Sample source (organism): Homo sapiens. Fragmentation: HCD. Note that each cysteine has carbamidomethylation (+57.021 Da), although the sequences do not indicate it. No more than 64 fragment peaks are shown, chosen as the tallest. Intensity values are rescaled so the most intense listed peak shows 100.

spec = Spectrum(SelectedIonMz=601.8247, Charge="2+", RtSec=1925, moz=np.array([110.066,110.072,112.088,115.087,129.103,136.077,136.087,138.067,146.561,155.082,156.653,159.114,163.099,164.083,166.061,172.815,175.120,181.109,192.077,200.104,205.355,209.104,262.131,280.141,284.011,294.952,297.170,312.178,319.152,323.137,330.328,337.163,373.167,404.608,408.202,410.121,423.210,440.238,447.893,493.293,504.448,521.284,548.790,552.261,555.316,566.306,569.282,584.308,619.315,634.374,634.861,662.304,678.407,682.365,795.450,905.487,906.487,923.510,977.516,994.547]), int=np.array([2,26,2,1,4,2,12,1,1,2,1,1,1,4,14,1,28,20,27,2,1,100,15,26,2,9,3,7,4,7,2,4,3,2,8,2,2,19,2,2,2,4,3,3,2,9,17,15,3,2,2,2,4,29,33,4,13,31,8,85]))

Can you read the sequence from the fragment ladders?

The precursor at m/z 601.8247 with charge 2+ has a neutral mass of 1201.635 Da.

y ions: C-terminus first, starting mass water plus a proton (19.018):
y1 175.120: +156.102 = R
y2 312.178: +137.058 = H
y3 440.238: +128.060 = Q
y4 569.282: +129.044 = E
y5 682.365: +113.083 = L/I
y6 795.450: +113.085 = L/I
y7 923.510: +128.060 = Q
y8 994.547: +71.037 = A
Subtract the last y ion from the whole peptide (MH+): 208.10 = a gap consistent with A + H

b series, N-terminal end first, starting from the mass of a proton (1.007):
b2 209.104: +208.097 = a gap consistent with A + H
b3 280.141: +71.037 = A
b4 408.202: +128.061 = Q
b5 521.284: +113.082 = L/I
b6 634.374: +113.090 = L/I

Together the steps give <gap 208.097>AQLLEQHR, with each open stretch written as its mass. L is written for L/I.

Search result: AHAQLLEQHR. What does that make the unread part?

208.097 Da is AH, whose residues add up to 208.096.
The peptide's calculated mass is 1201.632 Da.

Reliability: confident, 99%
Annotated peaks: 175.120 y1, 312.178 y2, 440.238 y3, 569.282 y4, 682.365 y5, 795.450 y6, 923.510 y7, 994.547 y8, 566.306 y9 2+, 209.104 b2, 280.141 b3, 408.202 b4, 521.284 b5, 634.374 b6, 423.210 y3-NH3, 906.487 y7-NH3, 977.516 y8-NH3, 262.131 b3-H2O, 181.109 a2, 493.293 a5, 200.104 int(AQ), 337.163 int(HAQ), 110.072 immonium H, 112.088 immonium R-NH3